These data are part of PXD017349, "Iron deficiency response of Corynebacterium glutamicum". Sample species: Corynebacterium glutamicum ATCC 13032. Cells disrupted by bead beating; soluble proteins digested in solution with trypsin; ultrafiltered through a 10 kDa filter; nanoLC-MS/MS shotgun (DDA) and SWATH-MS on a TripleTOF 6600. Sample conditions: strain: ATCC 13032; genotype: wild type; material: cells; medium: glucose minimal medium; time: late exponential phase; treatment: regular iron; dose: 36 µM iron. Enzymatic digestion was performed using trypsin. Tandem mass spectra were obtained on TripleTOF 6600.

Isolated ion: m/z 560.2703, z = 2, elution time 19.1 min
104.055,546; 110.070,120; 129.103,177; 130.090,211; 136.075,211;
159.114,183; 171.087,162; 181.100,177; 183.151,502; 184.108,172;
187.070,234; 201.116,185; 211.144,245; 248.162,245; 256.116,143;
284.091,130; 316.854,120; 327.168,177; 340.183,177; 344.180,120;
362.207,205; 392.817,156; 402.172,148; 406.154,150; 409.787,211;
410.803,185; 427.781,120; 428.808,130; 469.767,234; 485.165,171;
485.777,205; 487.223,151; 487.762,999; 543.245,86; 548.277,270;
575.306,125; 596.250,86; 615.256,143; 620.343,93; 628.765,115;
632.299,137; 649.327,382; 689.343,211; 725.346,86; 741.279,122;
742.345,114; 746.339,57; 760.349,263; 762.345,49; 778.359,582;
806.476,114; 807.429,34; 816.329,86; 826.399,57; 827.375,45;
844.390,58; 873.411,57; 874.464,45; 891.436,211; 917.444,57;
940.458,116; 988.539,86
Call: MPIETGENTK [0.99]
Mods: none
Elemental formula: C46H78N12O18S
Calculated mass: 1118.5278 Da
Precursor mass error: -1.5 ppm
Intensity explained: 27%
Backbone bonds with an ion: 6 of 9
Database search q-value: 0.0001
Observed mass: 1118.526 Da
Peak labels: y2 248.162; y3 362.207; y5 548.277; y6 649.327; y7 778.359; y8 891.436; y1-18 129.103; y6-17 632.299; y7-18 760.349; immonium M 104.055